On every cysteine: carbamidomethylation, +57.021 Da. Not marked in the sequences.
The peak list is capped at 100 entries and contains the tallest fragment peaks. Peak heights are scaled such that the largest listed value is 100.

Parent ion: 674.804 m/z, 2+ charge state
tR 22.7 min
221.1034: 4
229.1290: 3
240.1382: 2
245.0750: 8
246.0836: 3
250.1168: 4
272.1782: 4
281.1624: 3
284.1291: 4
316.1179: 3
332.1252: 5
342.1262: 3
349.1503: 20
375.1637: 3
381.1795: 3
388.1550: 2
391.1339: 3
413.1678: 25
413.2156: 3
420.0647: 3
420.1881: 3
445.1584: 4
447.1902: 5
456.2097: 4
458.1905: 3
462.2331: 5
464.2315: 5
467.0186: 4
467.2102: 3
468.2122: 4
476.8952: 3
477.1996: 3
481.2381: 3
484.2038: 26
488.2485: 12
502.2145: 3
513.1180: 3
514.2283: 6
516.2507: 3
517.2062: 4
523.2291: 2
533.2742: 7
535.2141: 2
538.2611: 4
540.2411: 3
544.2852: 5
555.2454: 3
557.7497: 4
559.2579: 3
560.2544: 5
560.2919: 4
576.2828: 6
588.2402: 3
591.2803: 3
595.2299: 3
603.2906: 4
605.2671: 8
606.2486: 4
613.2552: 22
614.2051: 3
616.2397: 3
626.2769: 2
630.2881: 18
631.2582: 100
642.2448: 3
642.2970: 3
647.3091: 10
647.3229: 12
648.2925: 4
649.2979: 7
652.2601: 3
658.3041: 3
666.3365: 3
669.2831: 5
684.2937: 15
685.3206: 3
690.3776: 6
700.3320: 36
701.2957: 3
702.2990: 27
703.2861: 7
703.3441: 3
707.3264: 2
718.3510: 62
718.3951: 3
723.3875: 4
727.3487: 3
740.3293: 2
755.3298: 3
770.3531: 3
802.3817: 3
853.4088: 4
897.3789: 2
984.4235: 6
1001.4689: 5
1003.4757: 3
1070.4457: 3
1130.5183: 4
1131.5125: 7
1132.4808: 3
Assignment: YGQLNAAPADEAE, high, 99%
PTMs: none | Elemental formula: C57H85N15O23 | Monoisotopic mass: 1347.5943 Da | Intensity explained: 58% | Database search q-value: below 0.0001 | Protein match: Bacterioferritin (bfr, F8WJU0) | Position in protein: 149-161 | Protein's organism: Brucella abortus | Order not shown by the fragments: Y1-Q3, P8-D10, A12-E13
Matched peaks: 245.08 -> int. DE | 332.13 -> b3-17 | 349.15 -> b3 | 413.17 -> int. PADE | 413.22 -> int. GQLN | 445.16 -> y4-18 | 462.23 -> b4 | 484.20 -> int. PADEA | 559.26 -> b5-17 | 576.28 -> b5 | 613.26 -> y6-18 | 630.29 -> b6-17 | 631.26 -> y6 | 647.31 -> b6 | 684.29 -> y7-18 | 700.33 -> b7-18 | 702.30 -> y7 | 718.35 -> b7 | 755.33 -> y8-18 | 984.42 -> b10-17 | 1001.47 -> b10 | 1130.52 -> b11

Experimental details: The biological source of the sample is Brucella abortus. Experimental condition: material: cell lysate; extract: Strep-tag affinity pull-down of MpcA (MagStrep XT beads). Proteins were digested with trypsin. Mass spectrometer: timsTOF Pro.